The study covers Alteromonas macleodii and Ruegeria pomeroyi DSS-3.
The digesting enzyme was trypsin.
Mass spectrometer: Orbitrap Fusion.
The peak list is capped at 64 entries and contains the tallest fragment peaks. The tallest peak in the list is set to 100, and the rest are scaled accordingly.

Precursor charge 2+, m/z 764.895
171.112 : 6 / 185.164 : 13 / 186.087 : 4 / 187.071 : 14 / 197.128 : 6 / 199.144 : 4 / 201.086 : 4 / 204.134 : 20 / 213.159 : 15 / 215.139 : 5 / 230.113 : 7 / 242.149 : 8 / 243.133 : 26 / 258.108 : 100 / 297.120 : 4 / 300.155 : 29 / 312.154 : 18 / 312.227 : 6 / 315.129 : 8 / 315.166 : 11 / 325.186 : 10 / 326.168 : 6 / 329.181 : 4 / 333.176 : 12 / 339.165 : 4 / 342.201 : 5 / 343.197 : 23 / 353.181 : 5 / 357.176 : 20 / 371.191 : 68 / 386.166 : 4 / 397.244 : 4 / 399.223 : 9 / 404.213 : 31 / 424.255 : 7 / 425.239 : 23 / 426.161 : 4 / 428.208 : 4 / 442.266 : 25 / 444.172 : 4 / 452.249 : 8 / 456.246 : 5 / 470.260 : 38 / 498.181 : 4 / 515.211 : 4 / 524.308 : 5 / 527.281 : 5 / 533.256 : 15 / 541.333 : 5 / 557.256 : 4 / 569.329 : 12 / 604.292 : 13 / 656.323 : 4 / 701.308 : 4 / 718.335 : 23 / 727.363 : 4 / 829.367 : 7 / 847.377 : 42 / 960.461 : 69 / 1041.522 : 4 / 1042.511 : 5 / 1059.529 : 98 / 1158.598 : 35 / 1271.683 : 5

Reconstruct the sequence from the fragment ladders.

The precursor ion at m/z 764.895 carries charge 2+, so its neutral mass is 1527.775 Da.

The y series is read from the C-terminus and starts from water plus a proton (19.018):
y2 204.134: +185.116 = tentatively G + K, order unknown
y3 333.176: +129.042 = E
y4 404.213: +71.037 = A
y5 533.256: +129.043 = E
y6 604.292: +71.036 = A
y7 718.335: +114.043 = N
y8 847.377: +129.042 = E
y9 960.461: +113.084 = L/I
y10 1059.529: +99.068 = V
y11 1158.598: +99.069 = V
y12 1271.683: +113.085 = L/I
Intact peptide (MH+) less the final y ion: 257.10 = tentatively A + W, or C(+57.02) + P, or E + Q, order unknown

b ladder (N-terminus first), start = proton (1.007):
b 258.108: +257.101 = tentatively A + W, or C(+57.02) + P, or E + Q, order unknown
b 371.191: +113.083 = L/I
b 470.260: +99.069 = V
b 569.329: +99.069 = V

Reading, N- to C-terminus: [257.101 Da]LVVLENAEAE[185.116 Da] (unresolved stretches are given as masses). Leu and Ile weigh the same, so both are written L.

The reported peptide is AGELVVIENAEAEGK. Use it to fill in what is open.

AGE weighs 257.101, for the gap of 257.101.
GK weighs 185.116, for the gap of 185.116.
Peptide mass: 1527.778 Da (calculated).

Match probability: 0.99
Identified fragments:
185.164	LV-28 internal
186.087	NA internal
187.071	GE internal
199.144	VV internal
201.086	AE internal
204.134	y2
213.159	LV internal
215.139	EL-28 internal
230.113	a3
243.133	EL internal
258.108	b3
297.120	ENA-18 internal
300.155	GEL internal
312.227	LVV internal
315.129	ENA internal
315.166	y3-18
333.176	y3
339.165	IEN-18 internal
342.201	ELV internal
343.197	a4
353.181	b4-18
357.176	IEN internal
371.191	b4
386.166	NAEA internal
399.223	GELV internal
404.213	y4
442.266	a5
444.172	ENAE internal
452.249	b5-18
456.246	VIEN internal
470.260	b5
533.256	y5
541.333	a6
569.329	b6
604.292	y6
701.308	y7-17
718.335	y7
829.367	y8-18
847.377	y8
960.461	y9
1041.522	y10-18
1042.511	y10-17
1059.529	y10
1158.598	y11
1271.683	y12